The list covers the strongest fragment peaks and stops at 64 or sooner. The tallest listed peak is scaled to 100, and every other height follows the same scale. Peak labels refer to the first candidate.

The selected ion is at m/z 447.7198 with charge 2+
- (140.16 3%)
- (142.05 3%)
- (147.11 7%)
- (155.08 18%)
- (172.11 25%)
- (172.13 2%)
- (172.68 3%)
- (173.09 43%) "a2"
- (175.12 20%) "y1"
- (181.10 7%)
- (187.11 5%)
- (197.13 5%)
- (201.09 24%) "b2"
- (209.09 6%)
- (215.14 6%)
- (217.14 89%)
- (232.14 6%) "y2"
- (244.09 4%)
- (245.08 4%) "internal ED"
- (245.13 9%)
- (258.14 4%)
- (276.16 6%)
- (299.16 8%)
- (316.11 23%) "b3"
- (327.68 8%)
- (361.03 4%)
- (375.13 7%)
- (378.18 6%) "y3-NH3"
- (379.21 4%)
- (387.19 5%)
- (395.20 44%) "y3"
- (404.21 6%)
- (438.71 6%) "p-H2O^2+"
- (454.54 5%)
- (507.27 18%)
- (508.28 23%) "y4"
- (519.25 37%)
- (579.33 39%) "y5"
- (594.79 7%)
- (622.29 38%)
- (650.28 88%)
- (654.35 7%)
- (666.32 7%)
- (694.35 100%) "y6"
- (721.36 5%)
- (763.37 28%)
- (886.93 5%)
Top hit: AEDAIYGR
How sure: secure
Lower-ranked matches: none found
Mods: none
Chemical formula: C38H59N11O14
Monoisotopic mass: 893.4243 Da
Error: +0.8 ppm
Matched intensity: 41%
Bond coverage: 6 of 7
Species: Homo sapiens
Neutral mass: 893.425 Da
Cleavage: one end was not made by the enzyme
Residues whose order the peaks leave open: A1-E2

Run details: organism=Homo sapiens. Sample details: strain: HCT116; material: cells; treatment: doxorubicin and biotin; dose: doxorubicin 1 µM; biotin 50 µM; time: 24 h; medium: McCoy's 5A with dialyzed FBS; extract: streptavidin enrichment of biotinylated proteins. Digested with trypsin. Instrument used: Q Exactive. Peaks come from MaxQuant's processed lists, in which most multiply charged fragments are given as 1+.